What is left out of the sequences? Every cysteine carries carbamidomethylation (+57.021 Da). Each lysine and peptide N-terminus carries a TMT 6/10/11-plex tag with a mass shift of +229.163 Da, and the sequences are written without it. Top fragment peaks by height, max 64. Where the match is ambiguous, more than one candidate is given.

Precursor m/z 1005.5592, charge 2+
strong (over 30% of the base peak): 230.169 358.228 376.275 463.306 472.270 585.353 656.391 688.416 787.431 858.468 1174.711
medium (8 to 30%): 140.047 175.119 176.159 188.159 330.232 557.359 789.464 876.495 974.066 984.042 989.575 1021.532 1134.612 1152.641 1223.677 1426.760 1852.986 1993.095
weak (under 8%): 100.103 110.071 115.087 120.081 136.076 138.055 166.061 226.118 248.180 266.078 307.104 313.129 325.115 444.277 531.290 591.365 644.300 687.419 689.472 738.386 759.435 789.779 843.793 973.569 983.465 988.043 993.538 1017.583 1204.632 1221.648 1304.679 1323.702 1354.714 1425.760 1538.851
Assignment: QNIAMAYISTPQSK, 99%
Mods: only the fixed ones
Formula: C83[13C]8H150N20[15N]2O26S
Error: +0.8 ppm
Intensity explained: 73%
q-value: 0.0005
Source protein: Aminomethyltransferase (NEMVEDRAFT_v1g137645, A7SY95)
Observed mass: 2009.104 Da
Order not shown by the fragments: none
Fragment ions: tag ion = 230.169 | y4 = 688.416 | b2 = 472.270 | b4 = 656.391 | b6 = 858.468 | b3 = 585.353 | b1 = 358.228 | b5 = 787.431 | y2 = 463.306 | y1 = 376.275 | y6 = 876.495 | a3 = 557.359 | b7 = 1021.532 | b8 = 1134.612 | a1 = 330.232 | y5 = 789.464 | y7 = 989.575 | y8 = 1152.641 | y9 = 1223.677 | b9 = 1221.648 | b10-H2O = 1304.679 | imm Y = 136.076 | y11 = 1425.760 | int(PQ) = 226.118 | y10 = 1354.714 | a5 = 759.435 | a7 = 993.538 | a2 = 444.277 | y12 = 1538.851 | y3 = 591.365

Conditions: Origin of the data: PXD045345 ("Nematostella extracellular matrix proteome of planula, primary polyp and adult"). Source organism: Nematostella vectensis. Recorded for this sample: material: decellularized mesoglea (extracellular matrix). Proteins were subjected to digestion with trypsin. The spectra were recorded on Q Exactive.